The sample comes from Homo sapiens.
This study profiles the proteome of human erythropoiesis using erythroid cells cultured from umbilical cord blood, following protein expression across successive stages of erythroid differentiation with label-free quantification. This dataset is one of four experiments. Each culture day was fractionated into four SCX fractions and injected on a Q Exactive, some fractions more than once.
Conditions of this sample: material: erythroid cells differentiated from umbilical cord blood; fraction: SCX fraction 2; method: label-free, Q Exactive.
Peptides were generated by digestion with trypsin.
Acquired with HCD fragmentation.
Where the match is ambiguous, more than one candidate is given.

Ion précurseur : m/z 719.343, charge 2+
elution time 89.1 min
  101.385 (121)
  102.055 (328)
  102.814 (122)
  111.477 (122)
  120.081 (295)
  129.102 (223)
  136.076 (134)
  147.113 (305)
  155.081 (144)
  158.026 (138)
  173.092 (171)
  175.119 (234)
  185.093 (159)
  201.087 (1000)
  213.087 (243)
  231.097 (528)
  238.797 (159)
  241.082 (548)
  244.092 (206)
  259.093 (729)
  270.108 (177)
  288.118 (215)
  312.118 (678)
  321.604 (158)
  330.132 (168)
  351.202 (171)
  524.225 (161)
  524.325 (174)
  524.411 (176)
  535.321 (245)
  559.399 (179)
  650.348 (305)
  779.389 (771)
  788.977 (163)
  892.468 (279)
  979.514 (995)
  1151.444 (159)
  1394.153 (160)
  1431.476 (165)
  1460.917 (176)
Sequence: EEAQ[+0.9840]SLEDLAGFK (prob. 75%); EEAQSLEDLAGFK at M+1 (prob. 20%)
A deamidated peptide is hard to tell from a heavier isotope of the unmodified one.
Taxon: Homo sapiens; Neutral mass: 1436.671 Da
Peaks accounted for (best match): 102.055 is a1; 120.081 is immonium F; 129.102 is y1-H2O; 147.113 is y1; 173.092 is int. EA-CO; 201.087 is int. EA; 231.097 is a2; 241.082 is b2-H2O; 259.093 is b2; 270.108 is int. AQ[+0.9840]S-H2O; 288.118 is int. AQ[+0.9840]S; 312.118 is b3-H2O; 330.132 is b3; 351.202 is y3; 535.321 is y5; 650.348 is y6; 779.389 is y7; 892.468 is y8; 979.514 is y9